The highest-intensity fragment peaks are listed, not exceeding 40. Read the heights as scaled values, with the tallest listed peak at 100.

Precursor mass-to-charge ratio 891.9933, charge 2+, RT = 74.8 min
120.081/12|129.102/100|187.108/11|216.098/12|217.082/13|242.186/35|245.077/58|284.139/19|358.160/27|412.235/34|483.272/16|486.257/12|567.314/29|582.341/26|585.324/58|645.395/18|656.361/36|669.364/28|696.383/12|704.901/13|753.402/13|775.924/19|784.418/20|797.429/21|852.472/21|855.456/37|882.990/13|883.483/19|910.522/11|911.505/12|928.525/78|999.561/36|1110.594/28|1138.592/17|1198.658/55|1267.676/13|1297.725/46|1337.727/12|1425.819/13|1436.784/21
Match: DELKVAQAPWKAVNTL
Reliability: 99%
Lower-ranked matches: -
PTMs: none; Calculated monoisotopic mass: 1781.9676 Da; Precursor mass error: +2.5 ppm; Protein: Carbamoyl-phosphate synthase [ammonia], mitochondrial (CPS1, P31327); Residues: 1097-1112; Precursor neutral mass: 1781.972 Da
Interpreted peaks: 216.098 -> internal NT, 217.082 -> a2, 242.186 -> internal LK, 245.077 -> b2, 284.139 -> internal PW, 358.160 -> b3, 412.235 -> internal PWK, 483.272 -> internal APWK, 486.257 -> b4, 567.314 -> b5-H2O, 582.341 -> internal PWKAV, 585.324 -> b5, 645.395 -> y6, 656.361 -> b6, 669.364 -> b12(2+), 696.383 -> internal PWKAVN, 704.901 -> y13-NH3(2+), 775.924 -> b14(2+), 784.418 -> b7, 855.456 -> b8, 882.990 -> p-H2O(2+), 883.483 -> p-NH3(2+), 910.522 -> y8-H2O, 911.505 -> y8-NH3, 928.525 -> y8, 999.561 -> y9, 1110.594 -> y10-NH3, 1138.592 -> b10, 1198.658 -> y11, 1297.725 -> y12, 1337.727 -> b12, 1425.819 -> y13, 1436.784 -> b13

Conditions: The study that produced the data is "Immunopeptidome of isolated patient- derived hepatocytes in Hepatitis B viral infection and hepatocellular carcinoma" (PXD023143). Taxonomy: Homo sapiens. Sample details: extract: HLA-I bound peptides (immunoprecipitation). The spectra come from peptides that were not subjected to protease digestion. Acquisition details: instrument Orbitrap Fusion Lumos, fragmentation HCD.